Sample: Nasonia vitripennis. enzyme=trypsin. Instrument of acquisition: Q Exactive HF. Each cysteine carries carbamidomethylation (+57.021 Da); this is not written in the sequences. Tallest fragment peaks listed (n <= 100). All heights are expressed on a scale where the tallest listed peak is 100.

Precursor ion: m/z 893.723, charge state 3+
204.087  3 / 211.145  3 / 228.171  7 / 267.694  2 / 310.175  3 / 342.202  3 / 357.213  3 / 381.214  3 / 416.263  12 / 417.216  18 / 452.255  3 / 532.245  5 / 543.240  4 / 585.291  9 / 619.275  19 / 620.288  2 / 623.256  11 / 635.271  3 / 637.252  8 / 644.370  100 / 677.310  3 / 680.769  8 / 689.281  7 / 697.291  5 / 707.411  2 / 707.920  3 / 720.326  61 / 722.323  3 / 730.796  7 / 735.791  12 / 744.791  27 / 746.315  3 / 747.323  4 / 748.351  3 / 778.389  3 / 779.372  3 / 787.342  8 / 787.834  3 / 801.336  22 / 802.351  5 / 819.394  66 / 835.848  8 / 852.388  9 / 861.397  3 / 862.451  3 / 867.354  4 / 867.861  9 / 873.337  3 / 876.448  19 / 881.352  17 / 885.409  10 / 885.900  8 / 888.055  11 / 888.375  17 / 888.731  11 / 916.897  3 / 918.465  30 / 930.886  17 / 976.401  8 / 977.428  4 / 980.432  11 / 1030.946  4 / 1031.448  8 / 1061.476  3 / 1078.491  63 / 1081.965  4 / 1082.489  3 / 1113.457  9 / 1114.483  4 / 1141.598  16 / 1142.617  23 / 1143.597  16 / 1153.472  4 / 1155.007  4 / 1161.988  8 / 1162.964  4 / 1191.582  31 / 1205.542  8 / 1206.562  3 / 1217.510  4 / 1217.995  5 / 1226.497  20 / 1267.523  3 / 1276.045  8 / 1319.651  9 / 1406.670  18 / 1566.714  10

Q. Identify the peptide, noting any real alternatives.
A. KVECTENDHCSQLCVVTSDNQR
Confidence in the match: 99%

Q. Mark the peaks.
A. 211.15 (b2-NH3), 228.17 (b2), 357.21 (b3), 417.22 (y3), 532.25 (y4), 619.28 (y5), 637.25 (b10^2+), 680.77 (b11^2+), 720.33 (y6), 735.79 (b12-H2O^2+), 744.79 (b12^2+), 747.32 (b6), 801.34 (b13^2+), 819.39 (y7), 852.39 (y14^2+), 881.35 (b14^2+), 888.06 (parent-NH3^3+), 918.47 (y8), 930.89 (b15^2+), 976.40 (b8), 980.43 (b16^2+), 1030.95 (b17^2+), 1031.45 (y17^2+), 1061.48 (y9-NH3), 1078.49 (y9), 1081.97 (y18^2+), 1113.46 (b9), 1153.47 (y19-NH3^2+), 1161.99 (y19^2+), 1191.58 (y10), 1217.51 (y20-H2O^2+), 1218.00 (y20-NH3^2+), 1226.50 (y20^2+), 1267.52 (y21-NH3^2+), 1276.05 (y21^2+), 1319.65 (y11), 1406.67 (y12), 1566.71 (y13)